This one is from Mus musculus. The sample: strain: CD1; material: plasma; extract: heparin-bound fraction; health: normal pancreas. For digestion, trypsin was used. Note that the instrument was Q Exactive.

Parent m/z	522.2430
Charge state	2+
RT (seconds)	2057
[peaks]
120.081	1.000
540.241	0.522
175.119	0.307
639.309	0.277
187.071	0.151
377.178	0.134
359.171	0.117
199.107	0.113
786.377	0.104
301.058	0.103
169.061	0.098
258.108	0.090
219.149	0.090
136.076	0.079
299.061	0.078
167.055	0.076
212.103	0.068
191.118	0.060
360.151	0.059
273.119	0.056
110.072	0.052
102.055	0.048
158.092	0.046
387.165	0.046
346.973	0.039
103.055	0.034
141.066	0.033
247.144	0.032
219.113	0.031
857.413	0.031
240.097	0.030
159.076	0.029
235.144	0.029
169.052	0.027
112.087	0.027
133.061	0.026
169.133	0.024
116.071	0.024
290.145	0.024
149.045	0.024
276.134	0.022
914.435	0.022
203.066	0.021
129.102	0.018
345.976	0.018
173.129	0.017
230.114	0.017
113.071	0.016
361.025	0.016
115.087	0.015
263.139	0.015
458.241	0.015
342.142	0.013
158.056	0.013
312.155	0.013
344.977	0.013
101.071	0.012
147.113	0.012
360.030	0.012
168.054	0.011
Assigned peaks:
y(1) +R 175.12
y(2) +D 290.15
y(3) +S 377.18
y(4) +Y 540.24
y(5) +V 639.31
y(6) +F 786.38
y(7) +A 857.41
y(8) +G 914.44
b(2) +EG 187.07
b(3) +A 258.11
y(1)-NH3 158.09
y(2)-NH3 273.12
y(3)-H2O 359.17
y(3)-NH3 360.15
b(2)-H2O 169.06
b(3)-H2O 240.10
b(4)-H2O 387.17
a(1) 102.06
a(2) 159.08
a(3) 230.11
int(AF-CO) 191.12
int(SD) 203.07
int(AF) 219.11
int(FV-CO) 219.15
int(VY-CO) 235.14
int(FV) 247.14
int(VY) 263.14
int(GAF) 276.13
imm R-NH3 112.09
imm F 120.08
imm Y 136.08
Assignment: EGAFVYSDR (confident)
Chemical formula: C46H66N12O16 | Monoisotopic mass: 1042.4720 Da | Error: -0.5 ppm | Cleavages seen: 8 of 8 | Source protein: Collectin-11 (Colec11, Q3SXB8) | Species: Mus musculus | Observed mass: 1042.471 Da | Residues whose order the peaks leave open: none